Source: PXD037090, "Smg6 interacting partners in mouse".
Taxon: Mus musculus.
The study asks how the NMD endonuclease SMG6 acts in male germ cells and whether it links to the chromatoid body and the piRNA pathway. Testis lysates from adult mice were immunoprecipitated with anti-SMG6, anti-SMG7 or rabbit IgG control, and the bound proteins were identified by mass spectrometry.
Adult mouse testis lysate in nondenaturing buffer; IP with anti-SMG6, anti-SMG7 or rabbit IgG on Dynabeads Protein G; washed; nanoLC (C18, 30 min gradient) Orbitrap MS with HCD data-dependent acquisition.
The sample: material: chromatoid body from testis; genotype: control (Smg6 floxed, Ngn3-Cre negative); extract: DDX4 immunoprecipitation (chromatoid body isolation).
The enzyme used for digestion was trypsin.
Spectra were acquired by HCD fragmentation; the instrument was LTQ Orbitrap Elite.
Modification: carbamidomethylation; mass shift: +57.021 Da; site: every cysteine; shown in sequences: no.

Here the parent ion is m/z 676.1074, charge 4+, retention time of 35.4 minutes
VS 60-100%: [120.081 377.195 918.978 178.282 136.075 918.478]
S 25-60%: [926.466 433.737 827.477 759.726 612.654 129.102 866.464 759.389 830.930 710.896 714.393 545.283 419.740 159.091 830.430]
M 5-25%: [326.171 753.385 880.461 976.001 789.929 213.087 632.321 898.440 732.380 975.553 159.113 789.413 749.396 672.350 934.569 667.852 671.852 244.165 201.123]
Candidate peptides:
* MLRTHNLPCLLVELLEHSPWSR, probability 90%
Modifications: only the fixed ones
Precursor mass error: +0.5 ppm
Explained intensity: 39%
Bonds covered: 7 of 21
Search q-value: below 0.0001
Protein match: Zinc finger MYND domain-containing protein 10 (Zmynd10, Q99ML0)
Residues: 209-230
Protein's organism: Mus musculus
Measured neutral mass: 2700.400 Da
Peaks accounted for: 159.091 [immonium W]; 201.123 [b3²⁺]; 377.195 [b6²⁺]; 433.737 [b7²⁺]; 545.283 [y4]; 612.654 [y15³⁺]; 632.321 [y5]; 667.852 [y11-H2O²⁺]; 671.852 [prec-NH3⁴⁺]; 753.385 [b6]; 789.413 [b13²⁺]; 789.929 [y13²⁺]; 866.464 [b7]; 918.478 [y15²⁺]; 918.978 [y15²⁺ 13C]